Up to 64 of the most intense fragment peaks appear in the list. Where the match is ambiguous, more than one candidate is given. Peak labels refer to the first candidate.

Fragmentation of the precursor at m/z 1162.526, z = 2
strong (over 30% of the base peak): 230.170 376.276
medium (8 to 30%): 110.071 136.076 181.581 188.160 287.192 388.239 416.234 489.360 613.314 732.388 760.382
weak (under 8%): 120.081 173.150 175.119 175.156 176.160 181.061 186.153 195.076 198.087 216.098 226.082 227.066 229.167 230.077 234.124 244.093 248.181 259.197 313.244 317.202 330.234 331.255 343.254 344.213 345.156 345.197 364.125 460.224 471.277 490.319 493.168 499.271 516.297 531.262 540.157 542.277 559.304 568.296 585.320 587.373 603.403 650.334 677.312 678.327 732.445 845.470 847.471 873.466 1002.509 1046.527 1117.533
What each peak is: 120.081 [imm. F] | 230.170 [tag ion] | 259.197 [a1] | 287.192 [b1] | 376.276 [y1] | 388.239 [a2] | 416.234 [b2] | 489.360 [y2] | 499.271 [b3-64] | 603.403 [y3] | 613.314 [b4-64] | 677.312 [b4] | 732.445 [y4] | 760.382 [b5-64] | 847.471 [y5] | 873.466 [b6-64] | 1002.509 [b7-64] | 1117.533 [b8-64]
Hits:
  (+229.16)-GEM(+15.99)NFLEDT(+79.97)DDENLK(+229.16), 99%
Modified residues: a TMT 6/10/11-plex tag on the N-terminus, oxidation on M3, phosphorylation on T9 and a TMT 6/10/11-plex tag on K15 | Chemical formula: C89[13C]8H153N20[15N]2O39PS | Bond coverage: 8 of 14 | From protein: Zinc finger protein, putative (PF3D7_1433400, Q8ILC9)

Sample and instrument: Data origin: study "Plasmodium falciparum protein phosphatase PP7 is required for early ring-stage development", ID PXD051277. Sample species: Plasmodium falciparum 3D7. Sample conditions: strain: 3D7 DiCre PP7-HA:loxP; material: schizonts (saponin-lysed parasite pellet); medium: RPMI 1640 with Albumax II in human erythrocytes; extract: SMOAC phosphopeptide enrichment, basic reversed-phase fractionation; tmt channels: vehicle (DMSO) vs rapamycin-induced PP7 disruption, 5 each; fraction: fraction 4. The protein sample was treated with trypsin for digestion. Fragment spectra were generated by HCD and measured on Orbitrap Eclipse.